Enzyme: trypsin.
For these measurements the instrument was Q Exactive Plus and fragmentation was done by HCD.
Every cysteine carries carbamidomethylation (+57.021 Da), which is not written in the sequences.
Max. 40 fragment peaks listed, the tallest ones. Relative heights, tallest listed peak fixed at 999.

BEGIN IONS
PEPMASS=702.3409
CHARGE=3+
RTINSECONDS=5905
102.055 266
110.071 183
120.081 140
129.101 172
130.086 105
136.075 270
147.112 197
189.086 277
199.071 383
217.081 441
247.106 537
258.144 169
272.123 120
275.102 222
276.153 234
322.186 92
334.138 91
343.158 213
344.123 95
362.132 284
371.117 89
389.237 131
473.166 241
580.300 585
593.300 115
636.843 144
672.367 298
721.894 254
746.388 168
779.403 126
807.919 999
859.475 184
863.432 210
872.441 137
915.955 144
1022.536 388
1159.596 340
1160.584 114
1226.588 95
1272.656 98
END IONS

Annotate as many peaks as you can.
{"147.112": "y1", "276.153": "y2", "389.237": "y3", "746.388": "y6", "859.475": "y7", "1022.536": "y8", "1159.596": "y9", "580.300": "y9^2+", "636.843": "y10^2+", "672.367": "y11^2+", "721.894": "y12^2+", "779.403": "y13^2+", "807.919": "y14^2+", "872.441": "y15^2+", "915.955": "y16^2+", "275.102": "b2", "362.132": "b3", "129.101": "y1-H2O", "130.086": "y1-NH3", "258.144": "y2-H2O", "863.432": "y15-H2O^2+", "344.123": "b3-H2O", "473.166": "b4-H2O", "247.106": "a2", "334.138": "a3", "189.086": "int(SE-CO)", "199.071": "int(SE-H2O)", "217.081": "int(SE)", "272.123": "int(GDV)", "322.186": "int(AIH)", "343.158": "int(GDVA)", "102.055": "imm. E", "110.071": "imm. H", "136.075": "imm. Y"}

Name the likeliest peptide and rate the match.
{"(-17.03)-QYSEGDVAIHYLEEVIEK": 0.99}

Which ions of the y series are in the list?
y1, y2, y3, y6, y7, y8, y9, y10, y11, y12, y13, y14, y15 and y16.

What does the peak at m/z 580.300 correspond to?
Assignment for m/z 580.300: y9^2+, i.e. the last 9 residues (HYLEEVIEK), charge 2+.

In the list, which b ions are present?
b2 and b3.